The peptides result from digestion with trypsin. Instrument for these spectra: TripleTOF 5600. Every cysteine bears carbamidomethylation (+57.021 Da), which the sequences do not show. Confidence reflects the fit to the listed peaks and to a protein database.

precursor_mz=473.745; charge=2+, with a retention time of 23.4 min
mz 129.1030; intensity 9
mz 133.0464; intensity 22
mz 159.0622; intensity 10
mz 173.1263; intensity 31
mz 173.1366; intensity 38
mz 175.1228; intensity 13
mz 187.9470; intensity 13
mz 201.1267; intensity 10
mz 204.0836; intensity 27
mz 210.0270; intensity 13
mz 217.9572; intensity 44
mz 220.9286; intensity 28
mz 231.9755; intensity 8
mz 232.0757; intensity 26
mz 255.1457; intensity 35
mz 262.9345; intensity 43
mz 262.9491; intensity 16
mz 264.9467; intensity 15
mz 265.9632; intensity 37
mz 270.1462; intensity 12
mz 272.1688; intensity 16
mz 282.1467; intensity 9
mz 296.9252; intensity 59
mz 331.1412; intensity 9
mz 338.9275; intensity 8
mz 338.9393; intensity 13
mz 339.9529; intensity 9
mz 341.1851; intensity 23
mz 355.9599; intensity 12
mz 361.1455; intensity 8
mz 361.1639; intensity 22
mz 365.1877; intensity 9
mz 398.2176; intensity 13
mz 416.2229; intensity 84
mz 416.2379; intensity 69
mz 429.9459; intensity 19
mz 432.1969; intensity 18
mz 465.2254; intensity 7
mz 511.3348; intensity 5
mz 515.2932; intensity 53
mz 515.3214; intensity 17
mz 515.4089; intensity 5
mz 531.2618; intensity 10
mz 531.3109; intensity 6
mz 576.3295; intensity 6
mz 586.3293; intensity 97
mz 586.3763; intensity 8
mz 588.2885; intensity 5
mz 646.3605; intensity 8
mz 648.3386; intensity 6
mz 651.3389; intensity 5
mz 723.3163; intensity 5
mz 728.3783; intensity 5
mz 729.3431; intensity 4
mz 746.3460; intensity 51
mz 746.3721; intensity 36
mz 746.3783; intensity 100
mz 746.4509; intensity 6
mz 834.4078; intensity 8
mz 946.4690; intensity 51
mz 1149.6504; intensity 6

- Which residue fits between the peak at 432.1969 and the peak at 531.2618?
  The gap is 99.0649, which matches valine (V), residue mass 99.0684.

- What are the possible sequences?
  SLCAVGSPR (almost certain, 99%)

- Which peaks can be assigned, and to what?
  586.3293 y6 | 416.2229 y4 | 515.2932 y5 | 746.3721 y7 | 255.1457 y2-NH3 | 173.1263 a2 | 341.1851 int. VGSP | 432.1969 b4 | 272.1688 y2 | 398.2176 y4-H2O | 531.2618 b5 | 201.1267 b2 | 465.2254 p-NH3 2+ | 588.2885 b6 | 729.3431 y7-NH3